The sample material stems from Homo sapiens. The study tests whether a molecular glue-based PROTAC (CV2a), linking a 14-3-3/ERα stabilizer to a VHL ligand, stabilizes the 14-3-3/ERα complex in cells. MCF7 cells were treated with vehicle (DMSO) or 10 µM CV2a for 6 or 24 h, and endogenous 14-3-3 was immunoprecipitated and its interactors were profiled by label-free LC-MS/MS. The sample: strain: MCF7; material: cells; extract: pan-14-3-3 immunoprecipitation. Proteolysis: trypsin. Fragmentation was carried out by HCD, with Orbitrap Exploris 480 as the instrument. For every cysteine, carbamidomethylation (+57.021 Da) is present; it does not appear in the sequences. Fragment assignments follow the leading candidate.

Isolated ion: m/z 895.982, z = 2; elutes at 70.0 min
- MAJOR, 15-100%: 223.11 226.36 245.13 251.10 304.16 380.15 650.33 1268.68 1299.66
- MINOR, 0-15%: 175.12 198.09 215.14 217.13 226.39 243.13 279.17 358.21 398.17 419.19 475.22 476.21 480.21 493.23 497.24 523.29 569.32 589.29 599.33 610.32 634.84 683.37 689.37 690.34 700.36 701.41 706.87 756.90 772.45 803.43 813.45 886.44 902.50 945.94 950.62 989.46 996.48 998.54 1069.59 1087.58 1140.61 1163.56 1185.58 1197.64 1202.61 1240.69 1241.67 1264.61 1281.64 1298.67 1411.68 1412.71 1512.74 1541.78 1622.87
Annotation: 279.17 (y2), 523.29 (y4), 1622.87 (y15), 772.45 (b8), 998.54 (b10), 1069.59 (b11), 1140.61 (b12), 1268.68 (b13), 634.84 (b13^2), 683.37 (b14^2), 756.90 (b15^2), 813.45 (b16^2), 1197.64 (y11-H2O), 803.43 (y15-NH3^2), 1240.69 (a13)
Candidate: APPRPGPVPEAAQPFLF, probability 99%
PTMs: none
Protein match: Myosin-14 (MYH14, Q7Z406)
Organism: Homo sapiens
Peptide ends: one end was not made by the enzyme